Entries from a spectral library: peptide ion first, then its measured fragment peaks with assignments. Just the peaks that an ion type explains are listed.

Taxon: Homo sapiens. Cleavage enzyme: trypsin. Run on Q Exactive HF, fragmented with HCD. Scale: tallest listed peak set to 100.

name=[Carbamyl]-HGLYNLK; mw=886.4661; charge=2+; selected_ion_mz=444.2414
Peak	M/Z	relative abundance	ion
1	129.103	86	y1-H2O
2	130.087	81	y1-NH3
3	136.076	25	imm(Y)
4	147.113	100	y1
5	153.078	80	a1
6	181.073	41	b1
7	238.094	21	b2
8	242.187	9	y2-H2O
9	260.198	46	y2
10	278.115	38	int. YN
11	351.179	17	b3
12	357.216	14	y3-NH3
13	374.238	25	y3
14	391.198	9	int. LYN
15	435.729	60	p-NH3²⁺
16	448.221	13	int. GLYN
17	514.243	13	b4
18	520.279	8	y4-NH3
19	537.304	47	y4
20	611.258	63	b5-NH3
21	628.286	10	b5
22	650.387	11	y5
23	707.410	86	y6
24	724.341	8	b6-NH3
Reliability: probable

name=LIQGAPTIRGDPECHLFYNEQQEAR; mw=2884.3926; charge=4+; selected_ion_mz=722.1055
Peak	M/Z	relative abundance	ion
1	175.119	7	y1
2	186.088	6	int. QG
3	199.181	100	a2
4	227.177	15	b2
5	246.157	17	y2
6	257.125	8	int. QQ
7	503.261	6	y4
8	580.259	6	int. PECHL
9	631.320	12	y5
10	640.344	6	int. PTIRGD
11	717.849	8	y11²⁺
12	760.357	9	y6
13	769.363	11	y19³⁺
14	844.401	11	y22³⁺
15	873.890	7	y14-NH3²⁺
16	874.404	28	y7
17	882.399	29	y14²⁺
18	887.094	25	y23³⁺
19	1037.466	33	y8
20	1184.541	63	y9
21	1202.069	9	y20²⁺
22	1297.630	22	y10
Reliability: secure